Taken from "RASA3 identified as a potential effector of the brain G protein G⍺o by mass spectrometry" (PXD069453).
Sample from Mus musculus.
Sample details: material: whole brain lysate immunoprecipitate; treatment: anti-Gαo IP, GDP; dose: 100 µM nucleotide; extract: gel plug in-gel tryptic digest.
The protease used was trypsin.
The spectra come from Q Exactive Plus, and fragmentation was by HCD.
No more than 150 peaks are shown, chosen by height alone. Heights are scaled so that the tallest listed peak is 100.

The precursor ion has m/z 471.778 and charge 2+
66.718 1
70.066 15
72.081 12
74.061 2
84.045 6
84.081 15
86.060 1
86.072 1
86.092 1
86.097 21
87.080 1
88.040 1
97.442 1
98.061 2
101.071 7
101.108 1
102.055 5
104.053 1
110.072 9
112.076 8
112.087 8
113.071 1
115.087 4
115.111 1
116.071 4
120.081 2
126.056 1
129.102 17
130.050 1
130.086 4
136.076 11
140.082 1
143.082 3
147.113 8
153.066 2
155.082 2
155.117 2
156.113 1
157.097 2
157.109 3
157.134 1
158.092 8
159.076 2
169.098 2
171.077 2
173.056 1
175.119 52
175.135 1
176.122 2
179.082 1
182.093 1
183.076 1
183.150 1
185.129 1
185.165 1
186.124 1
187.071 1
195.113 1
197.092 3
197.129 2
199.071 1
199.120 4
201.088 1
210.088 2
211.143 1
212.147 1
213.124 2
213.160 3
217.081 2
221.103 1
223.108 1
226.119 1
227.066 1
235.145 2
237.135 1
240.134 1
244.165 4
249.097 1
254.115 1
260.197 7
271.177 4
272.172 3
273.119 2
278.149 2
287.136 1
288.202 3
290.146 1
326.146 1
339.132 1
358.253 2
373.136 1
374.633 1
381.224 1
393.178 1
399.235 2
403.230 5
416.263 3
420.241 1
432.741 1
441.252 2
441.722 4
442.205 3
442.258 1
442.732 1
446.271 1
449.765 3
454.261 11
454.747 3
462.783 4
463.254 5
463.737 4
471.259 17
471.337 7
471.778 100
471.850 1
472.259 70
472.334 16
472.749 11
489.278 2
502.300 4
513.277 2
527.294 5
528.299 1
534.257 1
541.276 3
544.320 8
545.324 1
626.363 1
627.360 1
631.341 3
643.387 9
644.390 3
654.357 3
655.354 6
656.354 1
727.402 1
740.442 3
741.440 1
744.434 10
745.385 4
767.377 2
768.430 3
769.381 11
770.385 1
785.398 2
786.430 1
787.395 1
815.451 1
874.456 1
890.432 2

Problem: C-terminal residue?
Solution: That is arginine (R).

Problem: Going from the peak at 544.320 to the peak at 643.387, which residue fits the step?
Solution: Observed difference: 99.067. Matching residue: valine (V). Residue mass: 99.068.

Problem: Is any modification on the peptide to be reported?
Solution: Yes, the peptide carries acetylation on the N-terminus.

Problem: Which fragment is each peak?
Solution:
175.119 y1
288.202 y2
416.263 y3
544.320 y4
643.387 y5
744.434 y6
199.120 b1
399.235 b3
527.294 b4
655.354 b5
768.430 b6
157.109 y1-H2O
158.092 y1-NH3
271.177 y2-NH3
626.363 y5-NH3
727.402 y6-NH3
381.224 b3-H2O
272.172 a2
627.360 a5
740.442 a6
471.778 p(2+)
72.081 immonium V
74.061 immonium T
84.045 immonium Q-NH3
86.097 immonium L/I
101.071 immonium Q
112.087 immonium R-NH3
176.122 y1 M+1
528.299 b4 M+1
545.324 y4 M+1
644.390 y5 M+1
656.354 b5 M+1
741.440 a6 M+1

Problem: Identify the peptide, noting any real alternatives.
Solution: (+42.01)-RTVQQLR 0.85 or something else 0.15

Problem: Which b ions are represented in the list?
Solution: b1, b3, b4, b5 and b6.

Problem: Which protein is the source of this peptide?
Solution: Syntaxin-17 (Stx17, Q9D0I4), residues 60 to 66 (other genes whose proteins hold it: 1).